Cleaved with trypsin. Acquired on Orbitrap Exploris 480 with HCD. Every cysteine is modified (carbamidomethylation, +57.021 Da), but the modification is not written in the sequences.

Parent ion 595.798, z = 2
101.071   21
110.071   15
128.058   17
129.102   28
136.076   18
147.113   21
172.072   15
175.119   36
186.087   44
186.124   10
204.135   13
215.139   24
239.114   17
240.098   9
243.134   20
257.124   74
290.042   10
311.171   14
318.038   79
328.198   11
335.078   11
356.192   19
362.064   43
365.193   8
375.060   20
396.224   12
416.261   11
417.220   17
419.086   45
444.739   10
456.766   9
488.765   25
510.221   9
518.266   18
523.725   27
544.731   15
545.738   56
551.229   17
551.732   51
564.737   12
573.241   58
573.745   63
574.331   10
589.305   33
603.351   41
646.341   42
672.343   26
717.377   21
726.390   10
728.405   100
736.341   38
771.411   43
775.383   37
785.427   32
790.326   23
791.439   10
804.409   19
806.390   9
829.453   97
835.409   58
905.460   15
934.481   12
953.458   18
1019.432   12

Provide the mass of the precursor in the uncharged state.
The expression (m/z − 1.00728) × 2 evaluates to 1189.581 Da.

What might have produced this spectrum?
ANAVVM[+15.9949]ATGGAGR 99%

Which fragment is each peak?
y1 175.119; y5 417.220; y6 518.266; y7 589.305; y8 736.341; y9 835.409; y10 934.481; b2 186.087; b3 257.124; b4 356.192; y8-CH4SO 672.343; y9-CH4SO 771.411; b3-H2O 239.114; b3-NH3 240.098; a4 328.198